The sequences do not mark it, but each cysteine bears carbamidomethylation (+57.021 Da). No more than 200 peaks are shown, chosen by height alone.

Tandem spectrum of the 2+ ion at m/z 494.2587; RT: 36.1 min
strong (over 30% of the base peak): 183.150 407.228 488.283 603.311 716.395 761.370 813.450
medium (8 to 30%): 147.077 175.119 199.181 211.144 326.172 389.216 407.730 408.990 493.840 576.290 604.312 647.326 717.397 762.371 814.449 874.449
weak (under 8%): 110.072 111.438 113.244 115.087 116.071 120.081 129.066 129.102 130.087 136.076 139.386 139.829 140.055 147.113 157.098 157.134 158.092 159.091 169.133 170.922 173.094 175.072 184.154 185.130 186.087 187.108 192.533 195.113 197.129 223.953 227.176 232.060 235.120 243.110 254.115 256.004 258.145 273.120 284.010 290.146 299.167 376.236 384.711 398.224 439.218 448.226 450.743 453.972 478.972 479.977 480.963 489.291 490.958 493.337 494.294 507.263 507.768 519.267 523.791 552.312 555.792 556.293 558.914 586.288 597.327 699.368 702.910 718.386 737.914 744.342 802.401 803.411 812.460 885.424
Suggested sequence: SSPLDVVDR (99%)
Modifications: none; Molecular formula: C41H70N12O16; Calculated mass: 986.5033 Da; Mass error: -0.4 ppm; Backbone bonds with an ion: 8 of 8; Protein match: Chaperonin-containing T-complex member BBS12 (BBS12, Q6ZW61); Neutral mass: 986.503 Da
Annotated peaks:
175.119 y1
290.146 y2
389.216 y3
488.283 y4
603.311 y5
716.395 y6
813.450 y7
407.228 y7^2
450.743 y8^2
175.072 b2
158.092 y1-NH3
273.120 y2-NH3
586.288 y5-NH3
699.368 y6-NH3
398.224 y7-H2O^2
254.115 b3-H2O
147.077 a2
183.150 internal-PL-CO
211.144 internal-PL
326.172 internal-PLD
184.154 internal-PL-CO+i
407.730 y7^2+i
489.291 y4+i
604.312 y5+i
717.397 y6+i
814.449 y7+i

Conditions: Species sampled: Homo sapiens. Enzymatic digestion was performed using trypsin. Fragmentation was carried out by HCD.